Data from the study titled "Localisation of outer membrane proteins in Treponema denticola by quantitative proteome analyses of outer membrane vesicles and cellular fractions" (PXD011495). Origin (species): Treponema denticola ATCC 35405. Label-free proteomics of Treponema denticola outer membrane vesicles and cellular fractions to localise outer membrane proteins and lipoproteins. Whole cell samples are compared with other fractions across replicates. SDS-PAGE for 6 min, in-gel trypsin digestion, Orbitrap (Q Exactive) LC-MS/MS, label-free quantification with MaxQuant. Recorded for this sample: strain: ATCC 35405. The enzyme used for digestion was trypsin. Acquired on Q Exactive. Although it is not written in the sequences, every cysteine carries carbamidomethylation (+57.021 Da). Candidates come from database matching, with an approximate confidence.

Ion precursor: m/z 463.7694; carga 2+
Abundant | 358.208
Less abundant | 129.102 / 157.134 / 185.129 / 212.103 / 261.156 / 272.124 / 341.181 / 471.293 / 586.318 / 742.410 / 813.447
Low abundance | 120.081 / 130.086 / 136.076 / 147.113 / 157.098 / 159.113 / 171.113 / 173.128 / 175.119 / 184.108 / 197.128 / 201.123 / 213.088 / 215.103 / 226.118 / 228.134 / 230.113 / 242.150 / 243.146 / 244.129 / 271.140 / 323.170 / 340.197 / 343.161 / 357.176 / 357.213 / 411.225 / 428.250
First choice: IAGVDLPNK
Est. probability: 0.99
PTMs: none
Theoretical neutral mass: 925.5233 Da
Precursor error: +1.0 ppm
Explained intensity: 86%
Cleavages seen: 8 of 8
Source protein: Small ribosomal subunit protein uS13 (rpsM, Q73PL0)
Location: 4-12
Taxon: Treponema denticola
Residues whose order the peaks leave open: none
Fragment ions: 147.113 -> y1, 261.156 -> y2, 358.208 -> y3, 471.293 -> y4, 586.318 -> y5, 742.410 -> y7, 813.447 -> y8, 185.129 -> b2, 242.150 -> b3, 129.102 -> y1-H2O, 130.086 -> y1-NH3, 243.146 -> y2-H2O, 244.129 -> y2-NH3, 340.197 -> y3-H2O, 341.181 -> y3-NH3, 157.134 -> a2, 157.098 -> internal GV, 184.108 -> internal PN-CO, 212.103 -> internal PN, 215.103 -> internal VD, 228.134 -> internal AGV, 272.124 -> internal GVD, 343.161 -> internal AGVD